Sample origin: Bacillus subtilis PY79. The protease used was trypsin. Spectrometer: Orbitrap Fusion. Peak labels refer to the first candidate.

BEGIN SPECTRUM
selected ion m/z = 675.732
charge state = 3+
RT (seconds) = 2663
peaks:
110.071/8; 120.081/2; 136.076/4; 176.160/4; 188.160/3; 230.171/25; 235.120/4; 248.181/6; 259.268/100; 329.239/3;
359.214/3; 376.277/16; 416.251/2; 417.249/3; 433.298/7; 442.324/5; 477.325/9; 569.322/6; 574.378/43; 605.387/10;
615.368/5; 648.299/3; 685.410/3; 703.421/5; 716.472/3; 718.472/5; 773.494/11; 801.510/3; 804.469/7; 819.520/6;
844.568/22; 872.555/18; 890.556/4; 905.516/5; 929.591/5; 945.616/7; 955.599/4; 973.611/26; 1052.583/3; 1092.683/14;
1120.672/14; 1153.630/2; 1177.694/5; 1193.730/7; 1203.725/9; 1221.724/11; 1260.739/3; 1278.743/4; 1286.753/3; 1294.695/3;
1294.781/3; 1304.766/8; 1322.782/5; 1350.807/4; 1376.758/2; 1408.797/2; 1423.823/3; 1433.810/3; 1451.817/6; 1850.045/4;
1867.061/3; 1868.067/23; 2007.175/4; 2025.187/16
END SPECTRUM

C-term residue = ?
K, lysine.

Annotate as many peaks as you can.
376.277 y1+ +K(tmt); 477.325 y2+ +T; 574.378 y3+ +P; 703.421 y4+ +E; 804.469 y5+ +T; 905.516 y6+ +T; 1052.583 y7+ +F; 1153.630 y8+ +T; 359.214 b1+ +(tmt)-E; 716.472 b2+ +K(tmt); 773.494 b3+ +G; 872.555 b4+ +V; 973.611 b5+ +T; 1120.672 b6+ +F; 1221.724 b7+ +T; 1322.782 b8+ +T; 1451.817 b9+ +E; 685.410 y4-H2O+; 955.599 b5-H2O+; 1203.725 b7-H2O+; 1304.766 b8-H2O+; 1433.810 b9-H2O+; 844.568 a4+; 945.616 a5+; 1092.683 a6+; 1193.730 a7+; 1294.781 a8+; 1423.823 a9+; 2025.187 prec+; 120.081 imm F; 230.171 cleaved tag

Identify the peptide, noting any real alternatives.
(tmt)-EK(tmt)GVTFTTEPTK(tmt)
P(correct): 0.99
Runners-up: none

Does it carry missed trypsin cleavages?
1, on the C-terminal side of K2.

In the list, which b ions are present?
b1, b2, b3, b4, b5, b6, b7, b8 and b9.